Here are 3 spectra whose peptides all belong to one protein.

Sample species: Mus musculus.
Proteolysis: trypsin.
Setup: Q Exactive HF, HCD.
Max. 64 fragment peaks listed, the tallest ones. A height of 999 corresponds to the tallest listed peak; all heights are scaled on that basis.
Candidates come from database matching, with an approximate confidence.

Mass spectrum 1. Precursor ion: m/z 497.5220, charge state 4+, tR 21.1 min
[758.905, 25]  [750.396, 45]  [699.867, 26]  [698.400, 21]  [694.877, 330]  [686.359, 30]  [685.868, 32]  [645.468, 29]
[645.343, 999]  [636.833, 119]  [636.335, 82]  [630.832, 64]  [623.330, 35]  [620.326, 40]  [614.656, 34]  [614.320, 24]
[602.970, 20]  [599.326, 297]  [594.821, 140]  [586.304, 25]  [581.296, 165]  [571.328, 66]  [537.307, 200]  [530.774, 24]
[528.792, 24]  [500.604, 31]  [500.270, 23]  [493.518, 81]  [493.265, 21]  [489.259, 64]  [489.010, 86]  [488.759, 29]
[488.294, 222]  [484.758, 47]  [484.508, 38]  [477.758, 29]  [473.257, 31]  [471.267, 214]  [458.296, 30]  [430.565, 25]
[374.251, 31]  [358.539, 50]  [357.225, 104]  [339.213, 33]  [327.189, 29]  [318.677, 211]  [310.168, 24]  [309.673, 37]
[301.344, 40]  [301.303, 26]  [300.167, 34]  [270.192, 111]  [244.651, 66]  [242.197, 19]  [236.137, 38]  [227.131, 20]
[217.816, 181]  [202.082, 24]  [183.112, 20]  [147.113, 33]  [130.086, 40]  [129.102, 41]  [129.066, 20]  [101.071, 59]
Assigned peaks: {"147.113": "y1 +K", "458.296": "y4 +PIT", "537.307": "y9(2+)", "358.539": "y9(3+)", "594.821": "y10(2+) +D", "645.343": "y11(2+) +T", "430.565": "y11(3+)", "694.877": "y12(2+) +V", "758.905": "y13(2+) +Q", "270.192": "b2 +RI", "357.225": "b3 +S", "471.267": "b4 +N", "236.137": "b4(2+)", "599.326": "b5 +Q", "300.167": "b5(2+)", "698.400": "b6 +V", "614.320": "b16(3+)", "129.102": "y1-18", "130.086": "y1-17", "528.792": "y9-17(2+)", "586.304": "y10-17(2+)", "636.335": "y11-18(2+)", "636.833": "y11-17(2+)", "685.868": "y12-18(2+)", "686.359": "y12-17(2+)", "750.396": "y13-17(2+)", "339.213": "b3-18", "227.131": "b4-18(2+)", "242.197": "a2", "571.328": "a5", "493.265": "prec-17(4+)", "202.082": "internal SN", "101.071": "Imm-Q", "614.656": "b16(3+) M+1"}
Likeliest peptide: RISNQVTDSSRERPITK [near certain]

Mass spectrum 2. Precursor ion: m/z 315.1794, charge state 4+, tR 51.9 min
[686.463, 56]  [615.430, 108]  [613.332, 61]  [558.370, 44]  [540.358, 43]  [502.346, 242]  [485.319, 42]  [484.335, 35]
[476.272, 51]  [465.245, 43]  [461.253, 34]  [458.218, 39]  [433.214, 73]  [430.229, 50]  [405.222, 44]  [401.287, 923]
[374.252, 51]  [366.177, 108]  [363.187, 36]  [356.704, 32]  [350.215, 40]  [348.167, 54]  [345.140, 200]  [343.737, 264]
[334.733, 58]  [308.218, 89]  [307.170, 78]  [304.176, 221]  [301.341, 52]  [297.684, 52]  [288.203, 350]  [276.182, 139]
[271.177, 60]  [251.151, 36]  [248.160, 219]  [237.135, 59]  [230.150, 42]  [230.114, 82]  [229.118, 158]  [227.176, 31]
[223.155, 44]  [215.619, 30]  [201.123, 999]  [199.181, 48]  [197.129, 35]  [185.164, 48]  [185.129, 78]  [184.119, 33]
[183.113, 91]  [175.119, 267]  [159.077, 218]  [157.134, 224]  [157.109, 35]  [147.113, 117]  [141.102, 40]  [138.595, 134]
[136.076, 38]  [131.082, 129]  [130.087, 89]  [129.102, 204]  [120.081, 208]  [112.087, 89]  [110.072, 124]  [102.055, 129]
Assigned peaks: {"147.113": "y1 +K", "248.160": "y2 +T", "363.187": "y3 +D", "476.272": "y4 +I", "613.332": "y5 +H", "307.170": "y5(2+)", "356.704": "y6(2+) +V", "304.176": "b2 +RF", "433.214": "b3 +E", "129.102": "y1-18", "130.087": "y1-17", "230.150": "y2-18", "276.182": "a2", "405.222": "a3", "102.055": "Imm-E", "110.072": "Imm-H", "112.087": "Imm-R-17", "120.081": "Imm-F"}
Likeliest peptide: RFELVHIDTK [near certain]

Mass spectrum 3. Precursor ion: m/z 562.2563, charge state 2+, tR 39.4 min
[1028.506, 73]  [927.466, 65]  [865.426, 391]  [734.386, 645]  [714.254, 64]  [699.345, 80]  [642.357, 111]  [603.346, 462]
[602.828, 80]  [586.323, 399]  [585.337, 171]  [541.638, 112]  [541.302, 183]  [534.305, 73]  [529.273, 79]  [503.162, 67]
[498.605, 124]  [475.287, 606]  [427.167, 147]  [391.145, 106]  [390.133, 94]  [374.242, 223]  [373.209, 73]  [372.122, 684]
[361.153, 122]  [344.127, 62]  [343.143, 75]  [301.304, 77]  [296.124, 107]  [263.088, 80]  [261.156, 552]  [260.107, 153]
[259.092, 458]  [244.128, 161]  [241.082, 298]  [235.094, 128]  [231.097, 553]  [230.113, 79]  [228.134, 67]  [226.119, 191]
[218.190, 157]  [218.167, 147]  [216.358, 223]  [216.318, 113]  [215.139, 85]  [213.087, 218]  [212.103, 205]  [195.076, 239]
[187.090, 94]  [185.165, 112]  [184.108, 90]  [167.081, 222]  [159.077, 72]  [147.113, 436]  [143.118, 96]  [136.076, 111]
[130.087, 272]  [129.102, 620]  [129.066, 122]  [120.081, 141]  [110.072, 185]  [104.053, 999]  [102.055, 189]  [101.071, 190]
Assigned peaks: {"147.113": "y1 +K", "261.156": "y2 +N", "374.242": "y3 +L", "475.287": "y4 +T", "603.346": "y5 +Q", "734.386": "y6 +M", "865.426": "y7 +M", "259.092": "b2 +EE", "390.133": "b3 +M", "129.102": "y1-18", "130.087": "y1-17", "244.128": "y2-17", "585.337": "y5-18", "586.323": "y5-17", "241.082": "b2-18", "372.122": "b3-18", "503.162": "b4-18", "102.055": "a1", "231.097": "a2", "212.103": "internal QT-18", "215.139": "internal TL", "228.134": "internal LN", "230.113": "internal QT", "235.094": "internal MM-28", "260.107": "internal MQ", "263.088": "internal MM", "343.143": "internal MQT-18", "361.153": "internal MQT", "391.145": "internal MMQ", "101.071": "Imm-Q", "104.053": "Imm-M"}
Likeliest peptide: EEMMQTLNK [very likely]

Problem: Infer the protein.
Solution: Disheveled-associated activator of morphogenesis 1 (Daam1, Q8BPM0).

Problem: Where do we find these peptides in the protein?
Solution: RFELVHIDTK (349-358), EEMMQTLNK (481-489), RISNQVTDSSRERPITK (1058-1074).

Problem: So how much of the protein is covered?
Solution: 36 out of 1077 residues (3%).